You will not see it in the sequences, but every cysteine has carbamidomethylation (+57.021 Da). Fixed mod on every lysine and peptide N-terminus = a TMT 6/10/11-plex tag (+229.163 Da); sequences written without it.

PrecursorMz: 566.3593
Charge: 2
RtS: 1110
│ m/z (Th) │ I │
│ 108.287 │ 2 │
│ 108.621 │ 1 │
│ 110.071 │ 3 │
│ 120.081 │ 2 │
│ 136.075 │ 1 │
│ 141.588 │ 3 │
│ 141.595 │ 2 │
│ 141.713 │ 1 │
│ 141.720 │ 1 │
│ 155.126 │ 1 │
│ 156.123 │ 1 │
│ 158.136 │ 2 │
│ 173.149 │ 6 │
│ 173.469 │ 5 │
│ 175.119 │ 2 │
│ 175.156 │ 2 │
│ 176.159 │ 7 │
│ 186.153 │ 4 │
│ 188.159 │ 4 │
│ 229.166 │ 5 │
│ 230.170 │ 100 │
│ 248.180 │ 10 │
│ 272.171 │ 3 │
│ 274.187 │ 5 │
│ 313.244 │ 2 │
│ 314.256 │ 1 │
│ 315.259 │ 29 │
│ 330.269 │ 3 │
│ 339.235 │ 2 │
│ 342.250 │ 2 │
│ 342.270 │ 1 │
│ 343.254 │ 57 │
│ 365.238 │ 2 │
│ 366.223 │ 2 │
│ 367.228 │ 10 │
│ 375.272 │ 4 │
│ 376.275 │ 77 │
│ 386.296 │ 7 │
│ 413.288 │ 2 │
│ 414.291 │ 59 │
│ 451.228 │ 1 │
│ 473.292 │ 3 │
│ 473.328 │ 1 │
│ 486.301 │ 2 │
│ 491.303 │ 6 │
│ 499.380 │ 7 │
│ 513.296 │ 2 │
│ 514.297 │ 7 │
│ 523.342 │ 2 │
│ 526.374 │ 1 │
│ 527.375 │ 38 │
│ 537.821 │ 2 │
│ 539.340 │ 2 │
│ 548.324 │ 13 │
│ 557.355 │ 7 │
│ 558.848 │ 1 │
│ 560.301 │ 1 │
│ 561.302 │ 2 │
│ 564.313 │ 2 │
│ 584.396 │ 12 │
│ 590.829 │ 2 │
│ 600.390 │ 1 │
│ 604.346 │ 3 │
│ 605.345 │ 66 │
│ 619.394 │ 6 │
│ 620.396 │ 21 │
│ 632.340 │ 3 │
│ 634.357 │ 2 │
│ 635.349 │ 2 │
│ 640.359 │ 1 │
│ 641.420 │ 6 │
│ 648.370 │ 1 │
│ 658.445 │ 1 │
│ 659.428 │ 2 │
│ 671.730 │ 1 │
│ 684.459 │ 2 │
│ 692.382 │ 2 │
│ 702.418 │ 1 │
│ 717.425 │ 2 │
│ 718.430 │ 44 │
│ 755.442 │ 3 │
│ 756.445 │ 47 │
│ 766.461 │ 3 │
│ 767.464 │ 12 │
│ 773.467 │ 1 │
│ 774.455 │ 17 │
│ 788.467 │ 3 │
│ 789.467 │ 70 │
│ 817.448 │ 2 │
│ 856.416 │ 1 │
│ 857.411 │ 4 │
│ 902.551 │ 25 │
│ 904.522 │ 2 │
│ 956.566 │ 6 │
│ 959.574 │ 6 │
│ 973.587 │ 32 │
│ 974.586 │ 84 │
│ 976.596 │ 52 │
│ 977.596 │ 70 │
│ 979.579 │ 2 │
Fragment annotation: 376.275 [y1] | 491.303 [y2] | 548.324 [y3] | 605.345 [y4] | 718.430 [y5] | 789.467 [y6] | 343.254 [b1] | 414.291 [b2] | 527.375 [b3] | 584.396 [b4] | 641.420 [b5] | 756.445 [b6] | 473.292 [y2-H2O] | 315.259 [a1] | 386.296 [a2] | 499.380 [a3] | 557.355 [precursor-H2O(2+)] | 230.170 [tag ion]
Leading candidate: LALGGDK
Assignment confidence: very strong
Mods: only the fixed ones
Formula: C45[13C]8H92N10[15N]2O14
Calculated mass: 1130.7065 Da

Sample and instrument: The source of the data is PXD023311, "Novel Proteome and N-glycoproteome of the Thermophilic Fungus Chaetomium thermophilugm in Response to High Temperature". Species: Thermochaetoides thermophila. The sample: strain: CGMCC 3.17990; material: mycelium; medium: CCM medium; time: 3 days growth; temperature: 30, 50 and 55 °C mixed in one TMT set; fraction: 10. Proteolytic enzyme: trypsin. Which instrument and fragmentation? Q Exactive Plus and HCD.